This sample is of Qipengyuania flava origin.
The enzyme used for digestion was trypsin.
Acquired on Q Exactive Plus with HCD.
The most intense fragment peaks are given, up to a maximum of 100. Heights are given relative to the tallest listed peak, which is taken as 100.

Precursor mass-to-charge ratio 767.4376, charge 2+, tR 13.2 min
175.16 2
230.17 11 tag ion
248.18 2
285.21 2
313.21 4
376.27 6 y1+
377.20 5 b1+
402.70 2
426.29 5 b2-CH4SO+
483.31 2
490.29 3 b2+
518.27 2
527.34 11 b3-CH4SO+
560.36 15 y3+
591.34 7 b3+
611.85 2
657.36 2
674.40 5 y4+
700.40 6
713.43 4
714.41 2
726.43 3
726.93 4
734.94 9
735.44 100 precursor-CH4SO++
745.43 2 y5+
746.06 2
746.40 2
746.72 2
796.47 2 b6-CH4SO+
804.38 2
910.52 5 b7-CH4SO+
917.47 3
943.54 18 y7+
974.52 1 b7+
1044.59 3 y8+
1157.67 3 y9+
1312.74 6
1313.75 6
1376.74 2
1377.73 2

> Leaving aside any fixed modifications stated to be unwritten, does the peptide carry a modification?
Yes. Modification entry: a TMT 6/10/11-plex tag on the N-terminus, oxidation on M1 and a TMT 6/10/11-plex tag on K10.

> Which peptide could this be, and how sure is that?
[TMT6plex]-M[Oxidation]LTPTANPSK[TMT6plex] [0.99]

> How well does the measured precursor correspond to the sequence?
Referenced to the computed m/z of 767.4392, the error is -2.1 ppm.